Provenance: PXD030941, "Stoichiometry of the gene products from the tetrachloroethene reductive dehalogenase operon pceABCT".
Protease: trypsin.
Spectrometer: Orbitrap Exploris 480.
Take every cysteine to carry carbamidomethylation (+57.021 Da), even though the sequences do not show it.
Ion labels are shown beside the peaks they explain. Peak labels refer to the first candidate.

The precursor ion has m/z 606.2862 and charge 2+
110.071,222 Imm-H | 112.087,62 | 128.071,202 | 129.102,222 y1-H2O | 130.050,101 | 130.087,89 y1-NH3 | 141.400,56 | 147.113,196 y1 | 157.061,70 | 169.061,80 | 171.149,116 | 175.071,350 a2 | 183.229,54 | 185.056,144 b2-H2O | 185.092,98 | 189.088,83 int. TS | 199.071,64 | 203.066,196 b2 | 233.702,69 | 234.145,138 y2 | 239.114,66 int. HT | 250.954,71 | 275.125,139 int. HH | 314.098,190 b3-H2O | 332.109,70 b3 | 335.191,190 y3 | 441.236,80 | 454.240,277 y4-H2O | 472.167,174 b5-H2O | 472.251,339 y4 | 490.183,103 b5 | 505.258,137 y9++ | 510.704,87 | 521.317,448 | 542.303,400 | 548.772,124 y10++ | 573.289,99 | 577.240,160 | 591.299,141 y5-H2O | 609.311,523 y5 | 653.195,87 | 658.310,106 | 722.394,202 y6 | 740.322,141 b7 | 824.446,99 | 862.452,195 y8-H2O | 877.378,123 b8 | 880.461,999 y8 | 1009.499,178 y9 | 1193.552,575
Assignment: DSEGTIHHTSK
Chance of being right: 99%
Modifications: none
Elemental formula: C49H78N16O20
Calculated mass: 1210.5578 Da
Matched intensity: 65%
Backbone bonds with an ion: 9 of 10
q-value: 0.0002
Measured neutral mass: 1210.558 Da
Order not fixed by the main ion series: G4-T5